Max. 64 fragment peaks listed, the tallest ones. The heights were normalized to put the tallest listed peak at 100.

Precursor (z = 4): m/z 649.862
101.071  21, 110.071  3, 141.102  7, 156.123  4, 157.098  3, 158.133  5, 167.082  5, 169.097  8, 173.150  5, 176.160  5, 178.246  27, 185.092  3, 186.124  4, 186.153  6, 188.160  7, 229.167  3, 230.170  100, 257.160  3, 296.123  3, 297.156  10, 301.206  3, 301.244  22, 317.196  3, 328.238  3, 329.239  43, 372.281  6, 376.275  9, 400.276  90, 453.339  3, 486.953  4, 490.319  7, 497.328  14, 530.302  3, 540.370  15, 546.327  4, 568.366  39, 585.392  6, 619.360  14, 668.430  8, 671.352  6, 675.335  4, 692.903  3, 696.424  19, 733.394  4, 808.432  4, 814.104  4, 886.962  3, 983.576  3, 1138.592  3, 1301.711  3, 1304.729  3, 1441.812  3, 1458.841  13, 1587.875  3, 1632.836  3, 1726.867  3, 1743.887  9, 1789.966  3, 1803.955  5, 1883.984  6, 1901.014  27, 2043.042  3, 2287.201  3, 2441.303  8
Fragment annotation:
376.275,y1
490.319,y2
619.360,y3
546.327,y5^2
1458.841,y9
486.953,y9^3
1587.875,y10
1803.955,y12
1901.014,y13
329.239,b1
400.276,b2
497.328,b3
568.366,b4
696.424,b5
1138.592,b9
692.903,y8-NH3^2
1441.812,y9-NH3
1883.984,y13-NH3
301.244,a1
372.281,a2
540.370,a4
668.430,a5
141.102,int(AP-CO)
157.098,int(PS-CO)
167.082,int(PS-H2O)
169.097,int(AP)
185.092,int(PS)
297.156,int(PAQ)
101.071,imm(Q)
230.170,whole tag
Best match: [+229.1629]-VAPAQPSEEGPGRK[+229.1629]DENK[+229.1629], 0.99
Theoretical neutral mass: 2595.4225 Da
Explained intensity: 76%
Precursor neutral mass: 2595.419 Da

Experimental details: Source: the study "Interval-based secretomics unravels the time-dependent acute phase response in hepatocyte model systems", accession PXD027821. Sample organism: Homo sapiens. Conditions of this sample: material: secretome (cell culture supernatant). The digest was prepared with trypsin. Analysis was carried out on Q Exactive.